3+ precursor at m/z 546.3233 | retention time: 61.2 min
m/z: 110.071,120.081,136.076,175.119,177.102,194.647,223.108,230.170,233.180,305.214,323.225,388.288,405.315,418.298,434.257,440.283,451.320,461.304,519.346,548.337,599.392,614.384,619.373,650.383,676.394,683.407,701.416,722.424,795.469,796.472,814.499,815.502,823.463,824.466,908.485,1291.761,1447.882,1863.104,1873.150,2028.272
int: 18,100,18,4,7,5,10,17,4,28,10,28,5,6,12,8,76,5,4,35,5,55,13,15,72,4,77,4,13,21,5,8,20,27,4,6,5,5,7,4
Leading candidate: K[TMTpro]DAGFLSYK[TMTpro], 95%
Elemental formula: C64[13C]14H123N13[15N]4O20
Error: -0.0 ppm
Explained intensity: 68%
Cleavages seen: 7 of 8
Protein match: Contactin associated protein 2 (Cntnap2, A0A8I6GH02)
Protein's organism: Rattus norvegicus
Measured neutral mass: 1635.948 Da
Order not shown by the fragments: K1-D2
What each peak is:
  120.08 imm. F
  701.42 y3
  451.32 y1
  676.39 b4
  614.38 y2
  548.34 b2
  305.21 whole tag
  823.46 b5
  136.08 imm. Y
  619.37 b3
  795.47 a5
  405.32 a1
  814.50 y4
  683.41 y3-H2O

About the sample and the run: The sample derives from Rattus norvegicus. Conditions of this sample: material: hippocampus; time: young adult (8 weeks old at start); tmt mix: ethanol gavage and water gavage rats; fraction: 8. Peptides were produced with trypsin as the protease. Measurements were performed with Q Exactive HF as the instrument.